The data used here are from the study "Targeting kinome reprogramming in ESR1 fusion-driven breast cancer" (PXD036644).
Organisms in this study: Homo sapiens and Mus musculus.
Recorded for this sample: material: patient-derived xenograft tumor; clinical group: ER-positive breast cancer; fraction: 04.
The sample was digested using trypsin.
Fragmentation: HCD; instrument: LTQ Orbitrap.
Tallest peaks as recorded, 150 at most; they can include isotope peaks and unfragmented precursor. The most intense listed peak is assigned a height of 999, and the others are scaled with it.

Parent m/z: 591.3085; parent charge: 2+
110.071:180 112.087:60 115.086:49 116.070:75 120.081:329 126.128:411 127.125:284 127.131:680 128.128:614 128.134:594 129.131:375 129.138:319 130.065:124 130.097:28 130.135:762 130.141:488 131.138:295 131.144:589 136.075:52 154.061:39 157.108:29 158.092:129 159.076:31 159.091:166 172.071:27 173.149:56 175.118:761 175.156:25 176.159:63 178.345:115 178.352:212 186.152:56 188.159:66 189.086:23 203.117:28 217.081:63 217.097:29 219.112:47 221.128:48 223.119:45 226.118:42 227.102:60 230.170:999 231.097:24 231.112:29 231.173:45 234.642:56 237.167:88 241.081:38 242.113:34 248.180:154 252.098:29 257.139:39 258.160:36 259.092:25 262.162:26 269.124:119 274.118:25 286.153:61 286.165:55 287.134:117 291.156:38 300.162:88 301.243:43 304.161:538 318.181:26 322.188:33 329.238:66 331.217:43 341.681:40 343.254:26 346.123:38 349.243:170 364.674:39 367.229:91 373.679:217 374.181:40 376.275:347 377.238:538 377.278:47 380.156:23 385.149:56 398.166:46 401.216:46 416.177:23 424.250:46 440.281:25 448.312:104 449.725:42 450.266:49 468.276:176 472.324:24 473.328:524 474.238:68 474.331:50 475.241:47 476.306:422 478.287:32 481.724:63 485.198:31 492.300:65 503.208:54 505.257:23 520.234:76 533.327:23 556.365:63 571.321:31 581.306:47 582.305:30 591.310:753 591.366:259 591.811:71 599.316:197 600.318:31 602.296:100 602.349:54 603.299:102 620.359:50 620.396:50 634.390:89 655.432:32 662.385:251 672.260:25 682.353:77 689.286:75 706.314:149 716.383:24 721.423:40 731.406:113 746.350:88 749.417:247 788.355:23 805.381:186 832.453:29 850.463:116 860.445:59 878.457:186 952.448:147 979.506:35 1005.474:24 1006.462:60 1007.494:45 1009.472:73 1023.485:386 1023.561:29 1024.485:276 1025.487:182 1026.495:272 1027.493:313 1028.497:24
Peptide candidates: {"[TMT6plex]-FVWSEER": "high"}
Elemental formula: C52[13C]4H81N12[15N]O15
Calculated mass: 1180.6080 Da
Precursor error: -4.7 ppm
Share of listed intensity explained: 61%
Backbone bonds with an ion: 6 of 6
Protein: Protein shisa-5 (SHISA5, Q8N114)
Position in protein: 65-71
Species: Homo sapiens
Stretches of unproven order: none
Explained peaks: {"175.118": "y1", "304.161": "y2", "520.234": "y4", "706.314": "y5", "805.381": "y6", "377.238": "b1", "476.306": "b2", "662.385": "b3", "749.417": "b4", "878.457": "b5", "1007.494": "b6", "157.108": "y1-H2O", "158.092": "y1-NH3", "286.153": "y2-H2O", "287.134": "y2-NH3", "416.177": "y3-NH3", "503.208": "y4-NH3", "689.286": "y5-NH3", "788.355": "y6-NH3", "731.406": "b4-H2O", "860.445": "b5-H2O", "349.243": "a1", "448.312": "a2", "634.390": "a3", "721.423": "a4", "850.463": "a5", "979.506": "a6", "591.310": "precursor^2", "346.123": "SEE internal", "112.087": "imm. R-NH3", "120.081": "imm. F", "159.091": "imm. W", "230.170": "tag ion", "126.128": "reporter ion", "127.125": "reporter ion", "127.131": "reporter ion", "128.128": "reporter ion", "128.134": "reporter ion", "129.131": "reporter ion", "129.138": "reporter ion", "130.135": "reporter ion", "130.141": "reporter ion", "131.138": "reporter ion", "131.144": "reporter ion", "231.173": "tag ion+i", "591.811": "precursor^2+i"}